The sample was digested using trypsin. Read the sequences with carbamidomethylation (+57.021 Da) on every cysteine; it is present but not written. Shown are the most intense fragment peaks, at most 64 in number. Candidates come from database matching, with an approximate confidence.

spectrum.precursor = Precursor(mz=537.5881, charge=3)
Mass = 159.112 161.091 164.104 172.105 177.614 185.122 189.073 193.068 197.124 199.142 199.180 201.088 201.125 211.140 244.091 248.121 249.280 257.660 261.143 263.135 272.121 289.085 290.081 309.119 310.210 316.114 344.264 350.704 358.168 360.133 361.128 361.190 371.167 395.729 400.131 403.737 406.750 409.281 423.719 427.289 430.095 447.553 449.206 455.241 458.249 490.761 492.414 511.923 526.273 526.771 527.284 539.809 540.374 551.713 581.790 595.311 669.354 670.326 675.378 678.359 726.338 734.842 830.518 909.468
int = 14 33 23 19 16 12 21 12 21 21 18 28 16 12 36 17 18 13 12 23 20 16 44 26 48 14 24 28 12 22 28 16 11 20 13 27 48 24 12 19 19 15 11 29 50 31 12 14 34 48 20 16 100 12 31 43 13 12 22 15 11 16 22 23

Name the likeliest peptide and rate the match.
1. AAECQAAGGTVHPWR (0.99)

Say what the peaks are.
y(2) 361.190, y(3) 458.249, y(4) 595.311, y(8) 909.468, y(8)^2 455.241, y(9)^2 490.761, y(10)^2 526.273, y(12)^2 670.326, y(13)^2 734.842, b(3) 272.121, y(11)-NH3^2 581.790, y(13)-NH3^2 726.338, CQA internal 360.133

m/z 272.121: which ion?
The ion b(3) accounts for m/z 272.121: the first 3 residues (AAE), charge 1+.

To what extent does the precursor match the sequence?
The computed m/z is 537.5879; the error is therefore +0.3 ppm.

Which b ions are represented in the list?
b3.

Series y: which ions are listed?
y2, y3, y4, y8, y9, y10, y12 and y13.